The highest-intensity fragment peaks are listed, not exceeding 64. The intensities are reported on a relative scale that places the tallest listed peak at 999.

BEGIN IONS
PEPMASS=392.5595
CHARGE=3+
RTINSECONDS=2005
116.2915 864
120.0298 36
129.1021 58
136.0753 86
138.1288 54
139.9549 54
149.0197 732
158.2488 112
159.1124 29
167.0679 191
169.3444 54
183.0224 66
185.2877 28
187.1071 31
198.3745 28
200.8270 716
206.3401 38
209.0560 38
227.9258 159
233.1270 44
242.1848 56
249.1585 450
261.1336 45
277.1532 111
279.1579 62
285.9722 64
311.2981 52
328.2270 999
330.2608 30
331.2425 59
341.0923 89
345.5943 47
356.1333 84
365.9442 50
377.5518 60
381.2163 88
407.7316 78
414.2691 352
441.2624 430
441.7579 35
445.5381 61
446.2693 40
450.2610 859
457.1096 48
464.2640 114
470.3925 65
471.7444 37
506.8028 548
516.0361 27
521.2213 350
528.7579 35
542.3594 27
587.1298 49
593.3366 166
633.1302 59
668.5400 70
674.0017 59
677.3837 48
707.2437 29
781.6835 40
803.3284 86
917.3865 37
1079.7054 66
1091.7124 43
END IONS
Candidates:
#1 YLEDLKPVAK [confident, 99%]
Calculated mass: 1174.6598 Da
Error: -2.6 ppm
Bond coverage: 6 of 9
Protein: Protein disulfide-isomerase (PDI, Q9GPH2)
Position in protein: 269-278
Protein's organism: Bombyx mori
Precursor neutral mass: 1174.657 Da
Fragment assignments:
129.1021 y(1)-H2O
136.0753 imm Y
159.1124 y(3)²⁺
242.1848 int(LK)
249.1585 a(2)
277.1532 b(2)
328.2270 y(6)²⁺
414.2691 y(4)
450.2610 y(8)²⁺
506.8028 y(9)²⁺
521.2213 b(4)
542.3594 y(5)

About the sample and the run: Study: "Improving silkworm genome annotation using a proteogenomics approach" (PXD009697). organism=Bombyx mori. Proteogenomic reannotation of the silkworm genome using about 9.8 million mass spectra pooled from earlier proteomics analyses of many silkworm tissues (silk glands, gonads, head, brain, endocrine glands, hemolymph, fat body, embryo) of domestic silkworm and posterior silk gland of wild silkworm. Spectra were searched to find new genes, splice variants and corrected gene models. The digest was prepared with trypsin. Run on LTQ Orbitrap.